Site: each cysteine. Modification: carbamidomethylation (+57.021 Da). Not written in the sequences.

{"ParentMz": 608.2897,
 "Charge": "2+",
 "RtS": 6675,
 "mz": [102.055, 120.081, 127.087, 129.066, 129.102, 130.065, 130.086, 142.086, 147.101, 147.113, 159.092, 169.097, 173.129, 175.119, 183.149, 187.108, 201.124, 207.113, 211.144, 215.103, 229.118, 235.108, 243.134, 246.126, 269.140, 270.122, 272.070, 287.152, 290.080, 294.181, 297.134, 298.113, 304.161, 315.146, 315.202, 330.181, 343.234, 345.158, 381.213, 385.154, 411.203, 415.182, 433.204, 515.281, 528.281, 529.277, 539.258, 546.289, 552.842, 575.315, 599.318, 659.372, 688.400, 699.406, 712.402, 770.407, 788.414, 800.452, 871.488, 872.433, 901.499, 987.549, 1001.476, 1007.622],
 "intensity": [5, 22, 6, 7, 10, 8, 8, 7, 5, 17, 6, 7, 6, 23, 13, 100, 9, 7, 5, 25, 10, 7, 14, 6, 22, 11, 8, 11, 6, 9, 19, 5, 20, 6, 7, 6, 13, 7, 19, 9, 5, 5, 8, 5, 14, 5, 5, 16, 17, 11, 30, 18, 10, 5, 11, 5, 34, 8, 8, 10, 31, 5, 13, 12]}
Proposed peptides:
  DVECLAFSFK, probability 0.99
Mods: only the fixed ones; Formula: C55H82N12O17S; Explained intensity: 37%; Bonds covered: 8 of 9; Protein match: Dynein regulatory complex subunit 3 (DRC3, A8IVX2); Protein's organism: Chlamydomonas reinhardtii; Neutral mass: 1214.565 Da; Order not shown by the fragments: D1-V2
Ion assignments: 102.055 [imm. E], 120.081 [imm. F], 129.102 [y1-H2O], 130.086 [y1-NH3], 147.113 [y1], 187.108 [a2], 215.103 [b2], 294.181 [y2], 345.158 [int. CLA], 381.213 [y3], 528.281 [y4], 599.318 [y5], 712.402 [y6], 872.433 [y7], 1001.476 [y8]

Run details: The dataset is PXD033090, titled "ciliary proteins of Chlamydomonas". Species: Chlamydomonas reinhardtii. Experimental condition: strain: 21gr (CC-1690, mt+); genotype: wild type; material: cilia. Enzyme used for proteolysis: trypsin. For these measurements the instrument was Q Exactive HF and fragmentation was done by HCD.